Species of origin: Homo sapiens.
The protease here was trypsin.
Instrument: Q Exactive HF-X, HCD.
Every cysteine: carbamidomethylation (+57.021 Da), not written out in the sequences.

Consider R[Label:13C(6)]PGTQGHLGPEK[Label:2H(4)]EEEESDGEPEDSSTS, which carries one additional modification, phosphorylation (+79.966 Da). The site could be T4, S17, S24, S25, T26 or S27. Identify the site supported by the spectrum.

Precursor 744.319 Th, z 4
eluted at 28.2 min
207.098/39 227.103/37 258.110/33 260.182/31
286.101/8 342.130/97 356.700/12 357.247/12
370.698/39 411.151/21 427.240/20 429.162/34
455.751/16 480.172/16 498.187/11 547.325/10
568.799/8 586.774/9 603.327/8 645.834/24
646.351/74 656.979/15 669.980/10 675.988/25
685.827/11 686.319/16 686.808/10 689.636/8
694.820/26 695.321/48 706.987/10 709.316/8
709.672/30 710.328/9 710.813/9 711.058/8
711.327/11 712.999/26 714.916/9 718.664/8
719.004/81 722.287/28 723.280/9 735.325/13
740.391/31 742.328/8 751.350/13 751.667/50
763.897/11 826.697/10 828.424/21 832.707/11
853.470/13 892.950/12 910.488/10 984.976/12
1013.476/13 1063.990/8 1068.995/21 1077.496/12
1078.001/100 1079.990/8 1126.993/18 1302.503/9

The modification sits at S17, so the peptide is R[Label:13C(6)]PGTQGHLGPEK[Label:2H(4)]EEEES[Phospho]DGEPEDSSTS. S17, not S24, is consistent with y7 at 722.287, b20³⁺ at 751.667 and b20²⁺ at 1126.993. Fits S17, not S25: y7 at 722.287, b20³⁺ at 751.667 and b20²⁺ at 1126.993. y2 at 207.098, y7 at 722.287 and b20³⁺ at 751.667 will fit S17 but will not fit T26.

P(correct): 99%
Interpreted peaks: 207.098 = y2, 722.287 = y7, 260.182 = b2, 603.327 = b6, 740.391 = b7, 370.698 = b7²⁺, 853.470 = b8, 427.240 = b8²⁺, 910.488 = b9, 455.751 = b9²⁺, 568.799 = b11²⁺, 763.897 = b14²⁺, 828.424 = b15²⁺, 892.950 = b16²⁺, 689.636 = b18³⁺, 1126.993 = b20²⁺, 751.667 = b20³⁺, 984.976 = b18-H3PO4²⁺, 1013.476 = b19-H3PO4²⁺, 1078.001 = b20-H3PO4²⁺, 342.130 = int PED, 429.162 = int PEDS